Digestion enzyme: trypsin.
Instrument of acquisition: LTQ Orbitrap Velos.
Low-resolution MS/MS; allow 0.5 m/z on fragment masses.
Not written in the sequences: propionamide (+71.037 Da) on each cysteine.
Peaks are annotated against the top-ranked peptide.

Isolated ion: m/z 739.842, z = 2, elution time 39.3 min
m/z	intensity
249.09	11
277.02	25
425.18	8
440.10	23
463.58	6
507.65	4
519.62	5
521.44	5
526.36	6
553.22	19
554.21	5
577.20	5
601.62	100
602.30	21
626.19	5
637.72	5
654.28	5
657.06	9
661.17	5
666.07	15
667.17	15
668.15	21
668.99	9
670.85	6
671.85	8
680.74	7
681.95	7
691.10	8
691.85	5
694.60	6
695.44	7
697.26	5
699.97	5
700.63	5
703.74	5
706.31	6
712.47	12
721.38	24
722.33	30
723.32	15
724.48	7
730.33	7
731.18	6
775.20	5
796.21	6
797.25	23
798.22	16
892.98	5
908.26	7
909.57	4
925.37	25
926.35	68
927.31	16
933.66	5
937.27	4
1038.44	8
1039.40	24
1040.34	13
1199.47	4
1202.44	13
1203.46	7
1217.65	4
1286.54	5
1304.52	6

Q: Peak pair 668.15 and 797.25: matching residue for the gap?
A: The gap equals 129.10 and corresponds to glutamate (E), which has a residue mass of 129.04.

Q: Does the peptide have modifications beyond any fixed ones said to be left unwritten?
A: No modification to report.

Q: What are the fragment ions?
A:
ion	m/z
y3 +YSR	425.18
y5 +DK	668.15
y6 +E	797.25
y7 +E	926.35
y8 +I	1039.40
y9 +Y	1202.44
y9(2+)	601.62
b2 +FE	277.02
b3 +Y	440.10
b10	1304.52
b9-H2O	1199.47
b10-H2O	1286.54
a2	249.09
a5	654.28
b4 or y4	553.22
y5 iso1	668.99
y7 iso1	927.31
y8 iso1	1040.34
y9 iso1	1203.46

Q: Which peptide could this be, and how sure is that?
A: FEYIEEDKYSR
Match confidence: high

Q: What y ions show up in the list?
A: y3, y5, y6, y7, y8 and y9.

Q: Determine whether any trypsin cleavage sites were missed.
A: Total missed: 1 (after K8).

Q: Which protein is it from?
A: Heterogeneous nuclear ribonucleoprotein U (Hnrnpu, Q3TWN5), residues 234 to 244.

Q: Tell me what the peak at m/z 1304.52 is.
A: That peak, m/z 1304.52, is b10: the first 10 residues (FEYIEEDKYS), charge 1+.